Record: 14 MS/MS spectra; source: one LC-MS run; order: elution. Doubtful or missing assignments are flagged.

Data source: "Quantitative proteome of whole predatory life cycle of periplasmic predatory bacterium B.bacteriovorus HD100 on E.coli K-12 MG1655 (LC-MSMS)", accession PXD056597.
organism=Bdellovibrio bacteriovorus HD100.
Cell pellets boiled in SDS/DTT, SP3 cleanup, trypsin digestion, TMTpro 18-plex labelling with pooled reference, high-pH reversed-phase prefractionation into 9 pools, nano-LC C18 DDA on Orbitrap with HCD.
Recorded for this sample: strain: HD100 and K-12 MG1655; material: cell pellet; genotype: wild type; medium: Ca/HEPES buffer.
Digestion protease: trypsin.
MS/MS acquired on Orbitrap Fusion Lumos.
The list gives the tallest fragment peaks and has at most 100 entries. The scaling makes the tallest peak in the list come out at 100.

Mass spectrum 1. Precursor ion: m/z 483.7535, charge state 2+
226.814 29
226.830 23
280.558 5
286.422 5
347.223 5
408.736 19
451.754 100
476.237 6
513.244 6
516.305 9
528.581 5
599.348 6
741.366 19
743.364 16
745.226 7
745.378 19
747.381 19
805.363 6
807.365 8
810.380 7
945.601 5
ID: unassigned
Precursor neutral mass: 965.492 Da

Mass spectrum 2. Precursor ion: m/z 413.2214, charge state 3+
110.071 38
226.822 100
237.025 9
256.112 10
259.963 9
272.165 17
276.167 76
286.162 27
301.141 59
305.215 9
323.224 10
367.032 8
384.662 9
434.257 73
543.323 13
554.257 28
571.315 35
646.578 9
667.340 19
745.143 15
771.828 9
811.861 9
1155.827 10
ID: [TMTpro]-EHLYDTR, medium, 70%
Precursor neutral mass: 1236.642 Da
Explained peaks: 276.167 y2 +TR | 554.257 y4 +YD | 667.340 y5 +L | 434.257 b1 +[TMTpro]-E | 571.315 b2 +H | 286.162 b2²⁺ | 543.323 a2 | 110.071 immonium H | 305.215 tag ion

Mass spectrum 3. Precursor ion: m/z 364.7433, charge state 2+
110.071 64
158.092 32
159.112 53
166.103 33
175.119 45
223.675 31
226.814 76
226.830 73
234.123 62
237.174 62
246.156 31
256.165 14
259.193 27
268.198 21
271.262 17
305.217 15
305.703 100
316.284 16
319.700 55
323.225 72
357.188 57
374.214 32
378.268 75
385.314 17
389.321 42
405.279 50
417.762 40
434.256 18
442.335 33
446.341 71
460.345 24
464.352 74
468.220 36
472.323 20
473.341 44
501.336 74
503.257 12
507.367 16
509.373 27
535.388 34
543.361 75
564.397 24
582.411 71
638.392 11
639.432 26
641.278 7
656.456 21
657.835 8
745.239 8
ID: no peptide assigned
Precursor neutral mass: 727.472 Da

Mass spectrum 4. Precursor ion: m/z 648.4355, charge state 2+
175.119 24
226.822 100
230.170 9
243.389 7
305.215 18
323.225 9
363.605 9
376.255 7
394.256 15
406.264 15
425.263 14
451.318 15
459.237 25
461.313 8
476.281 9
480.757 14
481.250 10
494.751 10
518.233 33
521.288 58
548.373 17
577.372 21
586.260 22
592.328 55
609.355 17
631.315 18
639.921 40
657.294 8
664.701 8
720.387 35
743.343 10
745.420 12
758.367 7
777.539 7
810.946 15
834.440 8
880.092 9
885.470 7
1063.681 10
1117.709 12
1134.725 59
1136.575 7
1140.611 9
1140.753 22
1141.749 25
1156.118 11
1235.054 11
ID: unassigned
Precursor neutral mass: 1294.856 Da

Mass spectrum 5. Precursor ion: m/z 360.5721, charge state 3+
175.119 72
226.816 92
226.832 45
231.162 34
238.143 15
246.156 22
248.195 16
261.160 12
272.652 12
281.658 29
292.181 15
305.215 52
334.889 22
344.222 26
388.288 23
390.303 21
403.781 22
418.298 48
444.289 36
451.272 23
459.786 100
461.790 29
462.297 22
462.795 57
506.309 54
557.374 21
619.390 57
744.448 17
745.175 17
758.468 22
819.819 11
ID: no reliable match
Precursor neutral mass: 1078.694 Da

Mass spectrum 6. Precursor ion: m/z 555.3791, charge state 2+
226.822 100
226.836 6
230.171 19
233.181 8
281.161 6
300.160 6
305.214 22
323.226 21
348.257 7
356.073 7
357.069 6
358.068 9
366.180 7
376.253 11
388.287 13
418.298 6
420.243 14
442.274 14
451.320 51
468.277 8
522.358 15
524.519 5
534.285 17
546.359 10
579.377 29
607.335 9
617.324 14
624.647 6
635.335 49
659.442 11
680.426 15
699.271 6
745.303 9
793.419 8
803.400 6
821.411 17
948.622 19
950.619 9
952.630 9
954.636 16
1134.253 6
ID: unknown
Precursor neutral mass: 1108.744 Da

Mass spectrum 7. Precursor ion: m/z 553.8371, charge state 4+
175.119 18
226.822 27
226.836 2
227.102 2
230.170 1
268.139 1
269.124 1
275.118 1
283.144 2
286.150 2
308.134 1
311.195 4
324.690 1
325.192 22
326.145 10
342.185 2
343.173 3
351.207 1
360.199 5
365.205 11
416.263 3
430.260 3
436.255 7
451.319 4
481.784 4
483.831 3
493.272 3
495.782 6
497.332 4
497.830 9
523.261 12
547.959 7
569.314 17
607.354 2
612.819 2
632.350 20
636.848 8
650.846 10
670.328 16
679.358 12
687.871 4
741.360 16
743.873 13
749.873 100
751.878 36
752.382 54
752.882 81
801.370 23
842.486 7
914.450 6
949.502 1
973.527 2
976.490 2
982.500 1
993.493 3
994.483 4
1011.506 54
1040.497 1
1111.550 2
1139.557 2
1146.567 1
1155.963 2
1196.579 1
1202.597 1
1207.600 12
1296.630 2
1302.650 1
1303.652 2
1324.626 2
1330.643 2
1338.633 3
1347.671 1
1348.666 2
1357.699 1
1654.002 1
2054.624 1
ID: unassigned
Precursor neutral mass: 2211.319 Da
Part of the spectrum fits: [TMTpro]-MGRPLMFYGQR [z=3] - 175.119 y1 | 360.199 y3 | 493.272 b2 | 523.261 y4 | 670.328 y5 | 801.370 y6 | 914.450 y7 | 1011.506 y8

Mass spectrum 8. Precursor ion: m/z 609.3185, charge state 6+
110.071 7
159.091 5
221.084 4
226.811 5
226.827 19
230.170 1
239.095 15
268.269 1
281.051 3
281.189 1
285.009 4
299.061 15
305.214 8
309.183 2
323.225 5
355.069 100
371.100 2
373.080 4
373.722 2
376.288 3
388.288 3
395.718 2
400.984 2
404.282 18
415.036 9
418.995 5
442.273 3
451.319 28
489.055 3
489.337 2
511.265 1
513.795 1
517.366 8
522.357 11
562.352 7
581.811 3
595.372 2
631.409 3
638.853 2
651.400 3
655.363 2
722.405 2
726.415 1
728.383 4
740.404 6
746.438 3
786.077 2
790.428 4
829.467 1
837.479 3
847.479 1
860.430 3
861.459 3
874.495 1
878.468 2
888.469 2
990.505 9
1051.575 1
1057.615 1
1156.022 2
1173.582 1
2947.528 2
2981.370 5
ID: not identified
Precursor neutral mass: 3649.867 Da

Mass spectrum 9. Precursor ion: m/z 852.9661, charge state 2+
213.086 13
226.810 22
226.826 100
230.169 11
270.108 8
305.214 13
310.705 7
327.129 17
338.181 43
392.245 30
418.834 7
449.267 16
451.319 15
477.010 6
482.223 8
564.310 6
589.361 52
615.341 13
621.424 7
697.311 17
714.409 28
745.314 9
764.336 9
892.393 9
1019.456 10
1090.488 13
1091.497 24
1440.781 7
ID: no confident match
Precursor neutral mass: 1703.918 Da

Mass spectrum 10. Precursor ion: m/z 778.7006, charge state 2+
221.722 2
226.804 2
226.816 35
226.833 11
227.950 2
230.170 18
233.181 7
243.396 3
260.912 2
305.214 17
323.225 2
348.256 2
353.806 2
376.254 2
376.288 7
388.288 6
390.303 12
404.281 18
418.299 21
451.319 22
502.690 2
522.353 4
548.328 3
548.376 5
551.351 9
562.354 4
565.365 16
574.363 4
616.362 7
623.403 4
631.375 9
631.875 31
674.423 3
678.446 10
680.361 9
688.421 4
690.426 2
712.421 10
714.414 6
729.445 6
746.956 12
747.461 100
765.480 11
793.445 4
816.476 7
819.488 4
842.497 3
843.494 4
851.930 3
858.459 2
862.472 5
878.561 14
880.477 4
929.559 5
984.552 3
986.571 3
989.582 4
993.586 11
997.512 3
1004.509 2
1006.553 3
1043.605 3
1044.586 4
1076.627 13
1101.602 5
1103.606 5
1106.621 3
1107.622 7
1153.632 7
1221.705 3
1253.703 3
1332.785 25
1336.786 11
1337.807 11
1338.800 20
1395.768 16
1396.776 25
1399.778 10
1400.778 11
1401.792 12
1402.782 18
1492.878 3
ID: no reliable match
Precursor neutral mass: 1555.387 Da
Part of the spectrum fits: [TMTpro]-LM[Oxidation]DLSINK[TMTpro] [z=2] - 451.319 y1 | 565.365 y2 | 678.446 y3 | 680.361 b3 | 765.480 y4 | 793.445 b4 | 878.561 y5 | 880.477 b5 | 993.586 y6

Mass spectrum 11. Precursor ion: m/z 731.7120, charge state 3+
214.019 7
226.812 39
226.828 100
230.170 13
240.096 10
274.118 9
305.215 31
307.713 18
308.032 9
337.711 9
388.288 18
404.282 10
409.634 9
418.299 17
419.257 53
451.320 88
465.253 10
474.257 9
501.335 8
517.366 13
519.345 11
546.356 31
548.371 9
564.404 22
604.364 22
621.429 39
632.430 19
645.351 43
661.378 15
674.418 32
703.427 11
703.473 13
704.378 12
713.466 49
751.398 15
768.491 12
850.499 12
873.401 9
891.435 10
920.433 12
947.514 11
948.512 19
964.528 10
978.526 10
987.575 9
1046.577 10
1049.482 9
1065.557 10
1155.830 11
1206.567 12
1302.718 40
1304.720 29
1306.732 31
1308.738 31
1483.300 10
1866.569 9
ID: no confident match
Precursor neutral mass: 2192.114 Da
Part of the spectrum fits: [TMTpro]-GLAQGTDVSFGSFGLK[TMTpro] [z=3] - 451.320 y1 | 546.356 b3 | 564.404 y2 | 621.429 y3 | 674.418 b4 | 768.491 y4 | 947.514 b7 | 1046.577 b8

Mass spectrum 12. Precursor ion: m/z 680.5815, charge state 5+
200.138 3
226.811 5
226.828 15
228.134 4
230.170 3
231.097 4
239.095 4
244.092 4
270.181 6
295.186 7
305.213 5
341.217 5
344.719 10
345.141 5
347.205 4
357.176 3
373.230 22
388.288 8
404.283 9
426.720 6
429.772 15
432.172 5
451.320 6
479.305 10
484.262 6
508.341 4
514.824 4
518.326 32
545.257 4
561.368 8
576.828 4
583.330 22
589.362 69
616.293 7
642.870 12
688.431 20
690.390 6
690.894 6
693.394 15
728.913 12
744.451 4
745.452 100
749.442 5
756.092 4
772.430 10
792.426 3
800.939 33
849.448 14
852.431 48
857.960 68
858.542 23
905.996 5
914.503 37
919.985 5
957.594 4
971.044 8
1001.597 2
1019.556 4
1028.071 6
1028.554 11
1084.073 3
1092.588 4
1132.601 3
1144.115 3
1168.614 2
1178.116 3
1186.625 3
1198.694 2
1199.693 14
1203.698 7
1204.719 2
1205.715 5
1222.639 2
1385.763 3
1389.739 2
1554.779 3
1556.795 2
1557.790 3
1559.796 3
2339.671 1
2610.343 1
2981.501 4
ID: none found
Precursor neutral mass: 3397.871 Da

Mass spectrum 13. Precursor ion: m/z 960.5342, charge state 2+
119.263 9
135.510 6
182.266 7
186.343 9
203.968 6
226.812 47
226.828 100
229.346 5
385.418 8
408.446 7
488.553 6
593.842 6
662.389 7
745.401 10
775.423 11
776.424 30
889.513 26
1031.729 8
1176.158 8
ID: unknown
Precursor neutral mass: 1919.054 Da

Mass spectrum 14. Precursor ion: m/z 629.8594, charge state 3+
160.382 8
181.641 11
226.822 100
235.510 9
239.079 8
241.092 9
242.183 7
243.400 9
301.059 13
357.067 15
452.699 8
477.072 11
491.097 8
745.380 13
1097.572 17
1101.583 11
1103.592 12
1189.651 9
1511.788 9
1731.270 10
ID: no confident match
Precursor neutral mass: 1886.556 Da